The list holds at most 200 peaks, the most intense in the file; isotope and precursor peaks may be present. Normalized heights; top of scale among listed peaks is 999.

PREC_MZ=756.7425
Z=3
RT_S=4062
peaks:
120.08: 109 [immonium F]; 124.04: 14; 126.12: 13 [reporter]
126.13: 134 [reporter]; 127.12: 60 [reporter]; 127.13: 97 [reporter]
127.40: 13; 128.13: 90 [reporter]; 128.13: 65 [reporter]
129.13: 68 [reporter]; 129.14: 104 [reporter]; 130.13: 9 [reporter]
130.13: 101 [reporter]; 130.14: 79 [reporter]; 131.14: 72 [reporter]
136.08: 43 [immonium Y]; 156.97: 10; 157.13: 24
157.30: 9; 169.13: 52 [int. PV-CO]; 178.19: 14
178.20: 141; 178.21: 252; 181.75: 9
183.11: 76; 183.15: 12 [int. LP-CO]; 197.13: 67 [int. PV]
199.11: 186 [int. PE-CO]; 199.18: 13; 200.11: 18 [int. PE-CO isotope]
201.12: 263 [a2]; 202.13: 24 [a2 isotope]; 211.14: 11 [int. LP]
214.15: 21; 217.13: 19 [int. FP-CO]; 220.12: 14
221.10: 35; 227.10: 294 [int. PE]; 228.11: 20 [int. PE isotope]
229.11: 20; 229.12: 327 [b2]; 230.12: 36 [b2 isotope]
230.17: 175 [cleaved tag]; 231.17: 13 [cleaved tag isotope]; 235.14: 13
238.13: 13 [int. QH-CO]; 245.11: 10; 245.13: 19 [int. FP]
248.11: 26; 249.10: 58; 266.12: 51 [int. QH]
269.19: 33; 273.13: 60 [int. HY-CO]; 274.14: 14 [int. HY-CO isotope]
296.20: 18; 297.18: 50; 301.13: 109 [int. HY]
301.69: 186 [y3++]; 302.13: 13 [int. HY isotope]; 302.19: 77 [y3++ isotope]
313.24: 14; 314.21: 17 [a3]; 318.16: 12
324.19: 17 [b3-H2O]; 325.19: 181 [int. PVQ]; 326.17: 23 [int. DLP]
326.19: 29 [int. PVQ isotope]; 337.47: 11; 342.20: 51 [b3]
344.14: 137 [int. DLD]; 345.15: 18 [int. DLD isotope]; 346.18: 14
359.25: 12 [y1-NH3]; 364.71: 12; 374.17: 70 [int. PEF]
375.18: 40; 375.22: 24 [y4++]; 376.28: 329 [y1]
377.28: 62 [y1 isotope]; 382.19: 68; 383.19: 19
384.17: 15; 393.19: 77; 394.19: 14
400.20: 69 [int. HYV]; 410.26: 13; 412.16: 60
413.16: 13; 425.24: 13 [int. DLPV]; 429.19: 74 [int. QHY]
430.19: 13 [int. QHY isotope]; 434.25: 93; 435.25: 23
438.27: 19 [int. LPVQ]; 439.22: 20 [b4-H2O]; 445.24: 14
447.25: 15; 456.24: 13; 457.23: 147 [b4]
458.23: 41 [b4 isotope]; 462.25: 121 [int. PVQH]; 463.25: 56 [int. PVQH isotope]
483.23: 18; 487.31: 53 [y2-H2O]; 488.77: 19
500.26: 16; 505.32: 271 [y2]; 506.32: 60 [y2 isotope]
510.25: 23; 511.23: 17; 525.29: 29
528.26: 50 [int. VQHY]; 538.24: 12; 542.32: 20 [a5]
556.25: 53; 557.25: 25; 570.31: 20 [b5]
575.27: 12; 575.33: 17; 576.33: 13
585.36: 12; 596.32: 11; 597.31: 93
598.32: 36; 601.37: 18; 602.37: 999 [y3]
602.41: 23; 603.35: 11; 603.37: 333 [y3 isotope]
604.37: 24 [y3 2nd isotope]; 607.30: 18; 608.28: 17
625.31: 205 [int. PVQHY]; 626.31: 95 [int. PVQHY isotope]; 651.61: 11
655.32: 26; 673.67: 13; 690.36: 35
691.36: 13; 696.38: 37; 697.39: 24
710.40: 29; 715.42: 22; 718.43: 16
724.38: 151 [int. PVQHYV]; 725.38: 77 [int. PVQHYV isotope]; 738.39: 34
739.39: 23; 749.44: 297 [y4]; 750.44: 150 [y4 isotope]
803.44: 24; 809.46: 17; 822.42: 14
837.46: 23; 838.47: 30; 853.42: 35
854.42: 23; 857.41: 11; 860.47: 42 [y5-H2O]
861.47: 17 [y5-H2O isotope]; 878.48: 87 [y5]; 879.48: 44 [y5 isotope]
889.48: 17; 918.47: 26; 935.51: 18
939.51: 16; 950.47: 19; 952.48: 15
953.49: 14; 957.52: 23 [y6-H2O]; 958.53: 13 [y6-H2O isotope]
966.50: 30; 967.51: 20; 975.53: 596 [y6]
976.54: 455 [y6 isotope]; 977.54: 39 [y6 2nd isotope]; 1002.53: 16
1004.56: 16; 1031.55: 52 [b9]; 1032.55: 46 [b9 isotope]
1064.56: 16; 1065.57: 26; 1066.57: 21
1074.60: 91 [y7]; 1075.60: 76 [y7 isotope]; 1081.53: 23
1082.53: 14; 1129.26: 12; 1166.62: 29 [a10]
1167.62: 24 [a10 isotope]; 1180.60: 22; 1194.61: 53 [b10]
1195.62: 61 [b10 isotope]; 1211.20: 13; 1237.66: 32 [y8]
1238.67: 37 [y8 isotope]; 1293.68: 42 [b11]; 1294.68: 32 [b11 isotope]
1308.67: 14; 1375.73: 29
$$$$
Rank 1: LDLDLPVQHYVPEFPEK[TMT6plex]
P(correct): 0.99
Modified residues: a TMT 6/10/11-plex tag on K17
Elemental formula: C104[13C]4H163N22[15N]O30
Precursor error: +0.7 ppm
Explained intensity: 77%
Bond coverage: 12 of 16

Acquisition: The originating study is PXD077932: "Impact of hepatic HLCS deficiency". The material is from Mus musculus. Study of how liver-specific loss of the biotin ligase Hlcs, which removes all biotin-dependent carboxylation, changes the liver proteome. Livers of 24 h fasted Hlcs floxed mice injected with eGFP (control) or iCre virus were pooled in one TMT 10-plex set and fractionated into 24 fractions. Sample conditions: run type: fraction series; material: liver; genotype: Hlcs floxed; time: 24 h fasted; tmt mix: eGFP-injected control and iCre-injected Hlcs liver knockout; fraction: 13. Digestion protease: trypsin. How were the spectra acquired? On Orbitrap Fusion Lumos, using HCD.